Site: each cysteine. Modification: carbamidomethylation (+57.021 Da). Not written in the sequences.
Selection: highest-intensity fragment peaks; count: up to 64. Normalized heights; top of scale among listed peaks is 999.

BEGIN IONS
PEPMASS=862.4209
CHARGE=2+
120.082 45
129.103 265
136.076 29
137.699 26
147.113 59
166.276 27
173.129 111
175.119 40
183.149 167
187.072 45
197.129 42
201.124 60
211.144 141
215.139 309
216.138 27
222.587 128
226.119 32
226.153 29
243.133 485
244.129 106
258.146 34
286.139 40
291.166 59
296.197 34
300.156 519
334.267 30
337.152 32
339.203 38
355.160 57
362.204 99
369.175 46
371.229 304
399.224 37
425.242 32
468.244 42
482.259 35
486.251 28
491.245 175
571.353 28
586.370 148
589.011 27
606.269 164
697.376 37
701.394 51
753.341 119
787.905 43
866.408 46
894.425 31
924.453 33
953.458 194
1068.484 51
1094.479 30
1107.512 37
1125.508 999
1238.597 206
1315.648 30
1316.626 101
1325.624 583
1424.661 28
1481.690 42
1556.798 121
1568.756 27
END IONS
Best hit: LEGVSIGDSLFDEAGSK
Probability correct: 99%
Other possibilities: none
Cleavages seen: 13 of 16
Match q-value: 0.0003
Neutral mass: 1722.827 Da
Termini: one end was not made by the enzyme
Ions assigned: 147.11 [y1], 291.17 [y3], 362.20 [y4], 491.25 [y5], 606.27 [y6], 753.34 [y7], 953.46 [y9], 1068.48 [y10], 1125.51 [y11], 1238.60 [y12], 1325.62 [y13], 243.13 [b2], 300.16 [b3], 399.22 [b4], 129.10 [y1-H2O], 468.24 [b5-H2O], 215.14 [a2], 371.23 [a4], 173.13 [internal SI-CO], 187.07 [internal EG], 201.12 [internal SI], 226.12 [internal GVS-H2O], 244.13 [internal GVS], 258.15 [internal SIG], 286.14 [internal EGV], 120.08 [immonium F]

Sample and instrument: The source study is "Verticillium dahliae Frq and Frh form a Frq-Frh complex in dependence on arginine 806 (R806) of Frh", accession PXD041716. Sampled organism(s): Verticillium dahliae JR2. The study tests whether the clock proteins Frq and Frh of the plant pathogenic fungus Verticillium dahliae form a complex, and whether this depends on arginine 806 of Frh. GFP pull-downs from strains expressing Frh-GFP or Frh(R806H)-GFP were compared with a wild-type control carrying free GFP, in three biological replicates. Recorded for this sample: strain: JR2; material: mycelium; medium: simulated xylem medium; time: 2 days; extract: GFP pull-down eluate. Protease used: trypsin. These spectra were measured on Q Exactive HF. Where isotope peaks gave a fragment's charge, it was converted to its singly charged m/z.